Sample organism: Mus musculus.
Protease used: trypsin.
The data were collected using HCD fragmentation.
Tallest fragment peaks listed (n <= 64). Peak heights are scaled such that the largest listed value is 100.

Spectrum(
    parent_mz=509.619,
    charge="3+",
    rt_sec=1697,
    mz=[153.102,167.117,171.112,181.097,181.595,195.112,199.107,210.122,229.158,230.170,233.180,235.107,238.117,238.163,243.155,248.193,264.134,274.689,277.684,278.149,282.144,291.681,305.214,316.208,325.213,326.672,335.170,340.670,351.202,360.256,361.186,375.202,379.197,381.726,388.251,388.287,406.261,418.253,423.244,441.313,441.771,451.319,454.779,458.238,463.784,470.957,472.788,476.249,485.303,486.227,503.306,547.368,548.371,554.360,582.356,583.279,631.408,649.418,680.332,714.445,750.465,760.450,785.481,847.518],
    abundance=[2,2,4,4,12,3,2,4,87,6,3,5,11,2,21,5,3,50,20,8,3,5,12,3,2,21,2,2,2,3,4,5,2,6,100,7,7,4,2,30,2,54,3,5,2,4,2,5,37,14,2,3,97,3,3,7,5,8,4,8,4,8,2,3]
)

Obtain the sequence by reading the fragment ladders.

Neutral mass 1525.835 Da (precursor m/z 509.619, 3+).

Reading from the C-terminal end, the y series starts at water plus a proton (19.018):
y1 451.319: +432.301 = K(+304.21)
y2 548.371: +97.052 = P
y3 649.418: +101.047 = T
y4 750.465: +101.047 = T
y5 847.518: +97.053 = P
Difference between MH+ and the last y ion: 679.32 = a gap (residues unknown)

Reading from the N-terminal end, the b series starts at a proton (1.007):
b1 486.227: +485.220 = T(+79.97) with the terminal +304.21
b2 583.279: +97.052 = P
b3 680.332: +97.053 = P

So the match is [TMTpro]-T[Phospho]PPPTTPK[TMTpro], and its mass works out to 1525.840 Da.

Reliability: 0.99
Fragment assignments: 451.319 y1, 548.371 y2, 274.689 y2++, 649.418 y3, 325.213 y3++, 750.465 y4, 847.518 y5, 472.788 y6++, 486.227 b1, 583.279 b2, 680.332 b3, 631.408 y3-H2O, 316.208 y3-H2O++, 463.784 y6-H2O++, 485.303 b2-H3PO4, 582.356 b3-H3PO4, 305.214 whole tag